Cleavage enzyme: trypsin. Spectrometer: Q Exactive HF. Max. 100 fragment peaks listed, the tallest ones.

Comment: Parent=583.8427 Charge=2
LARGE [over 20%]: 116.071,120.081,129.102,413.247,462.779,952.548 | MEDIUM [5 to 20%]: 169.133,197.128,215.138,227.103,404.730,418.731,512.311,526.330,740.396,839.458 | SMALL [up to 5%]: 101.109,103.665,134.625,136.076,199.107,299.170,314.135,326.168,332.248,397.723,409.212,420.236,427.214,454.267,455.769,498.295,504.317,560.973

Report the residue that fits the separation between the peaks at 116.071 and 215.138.
The spacing of 99.067 matches valine (V), whose residue mass is 99.068.

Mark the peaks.
y1 (116.071) | b9 (952.548) | b8 (839.458) | y2 (215.138) | int PE (227.103) | b2 (197.128) | a2 (169.133) | int NAL (299.170) | b3 (326.168) | int PE-CO (199.107) | b8++ (420.236) | int PES (314.135) | immonium K (101.109)

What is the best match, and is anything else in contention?
VPESIKNALVP - very high